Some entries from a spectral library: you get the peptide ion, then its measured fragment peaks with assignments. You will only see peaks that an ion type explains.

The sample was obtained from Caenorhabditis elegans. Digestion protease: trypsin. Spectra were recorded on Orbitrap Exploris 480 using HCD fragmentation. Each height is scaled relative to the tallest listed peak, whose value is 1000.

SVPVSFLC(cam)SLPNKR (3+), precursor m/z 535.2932
1. 120.080 1000 <F immonium>
2. 159.112 455 <a2>
3. 175.118 302 <y1>
4. 187.108 110 <b2>
5. 257.657 64 <y4^2+>
6. 473.257 163 <y12^3+>
7. 494.268 84 <y8^2+>
8. 514.305 265 <y4>
9. 559.290 102 <y9-NH3^2+>
10. 567.807 62 <y9^2+>
11. 611.319 295 <y10^2+>
12. 627.388 44 <y5>
13. 660.857 46 <y11^2+>
14. 709.378 119 <y12^2+>
15. 714.419 123 <y6>
16. 874.450 149 <y7>
17. 987.540 66 <y8>
18. 1221.641 78 <y10>
Reliability: confident

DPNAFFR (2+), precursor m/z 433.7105
1. 120.080 776 <F immonium>
2. 158.092 191 <y1-NH3>
3. 175.118 1000 <y1>
4. 185.092 565 <a2>
5. 195.075 117 <b2-H2O>
6. 213.087 230 <b2>
7. 322.186 546 <y2>
8. 367.680 145 <y6-NH3^2+>
9. 376.196 336 <y6^2+>
10. 469.252 449 <y3>
11. 540.290 664 <y4>
12. 637.304 413 <y5-NH3>
13. 654.329 927 <y5>
Reliability: confident